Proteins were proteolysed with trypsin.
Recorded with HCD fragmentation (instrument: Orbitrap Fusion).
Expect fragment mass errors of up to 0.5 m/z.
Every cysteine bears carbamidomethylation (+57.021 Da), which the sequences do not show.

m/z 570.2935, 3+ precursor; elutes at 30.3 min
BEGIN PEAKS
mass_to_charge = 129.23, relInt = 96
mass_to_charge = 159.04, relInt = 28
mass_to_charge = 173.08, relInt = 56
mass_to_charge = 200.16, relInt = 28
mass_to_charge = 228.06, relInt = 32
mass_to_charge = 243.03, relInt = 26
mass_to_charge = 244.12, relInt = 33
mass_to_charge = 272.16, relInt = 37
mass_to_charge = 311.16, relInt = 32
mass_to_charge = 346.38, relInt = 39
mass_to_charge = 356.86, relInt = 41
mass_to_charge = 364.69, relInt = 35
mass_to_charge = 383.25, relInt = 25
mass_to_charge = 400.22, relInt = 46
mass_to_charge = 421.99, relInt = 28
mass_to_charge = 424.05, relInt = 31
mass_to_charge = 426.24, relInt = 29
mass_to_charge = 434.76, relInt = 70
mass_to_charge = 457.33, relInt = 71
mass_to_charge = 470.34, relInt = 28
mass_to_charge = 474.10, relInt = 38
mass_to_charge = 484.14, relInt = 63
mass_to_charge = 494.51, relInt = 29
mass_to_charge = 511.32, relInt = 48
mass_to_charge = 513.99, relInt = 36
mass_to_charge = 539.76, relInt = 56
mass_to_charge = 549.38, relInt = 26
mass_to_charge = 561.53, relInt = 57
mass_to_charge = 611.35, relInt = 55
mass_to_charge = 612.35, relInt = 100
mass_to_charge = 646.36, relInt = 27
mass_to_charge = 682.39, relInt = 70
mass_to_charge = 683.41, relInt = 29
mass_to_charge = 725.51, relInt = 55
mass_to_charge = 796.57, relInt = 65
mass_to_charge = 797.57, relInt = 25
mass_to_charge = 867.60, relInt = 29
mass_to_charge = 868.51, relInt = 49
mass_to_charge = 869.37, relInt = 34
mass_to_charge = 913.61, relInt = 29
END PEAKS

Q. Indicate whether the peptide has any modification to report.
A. No modifications to list.

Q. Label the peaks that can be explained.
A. {"y3 +YNK": 424.05, "y4 +S": 511.32, "y5 +T": 612.35, "y6 +I": 725.51, "y7 +A": 796.57, "y8 +A": 867.60, "b2 +AK": 200.16, "b4 +LS": 400.22, "b8++": 421.99, "b9 +A": 913.61, "b9++": 457.33, "b11++ +AI": 549.38, "y1-H2O": 129.23, "y12-H2O++": 646.36, "b4-NH3": 383.25, "y7 M+1": 797.57}

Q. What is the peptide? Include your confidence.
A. AKLSPGCQAAITSYNK (confidence 0.99)

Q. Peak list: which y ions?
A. y3, y4, y5, y6, y7 and y8.

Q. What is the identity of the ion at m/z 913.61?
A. m/z: 913.61 | Ion: b9 | Description: the first 9 residues (AKLSPGCQA), charge 1+

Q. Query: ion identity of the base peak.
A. For m/z 612.35, the assignment is y5: the last 5 residues (TSYNK), charge 1+.

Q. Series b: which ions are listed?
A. b2, b4, b8, b9 and b11.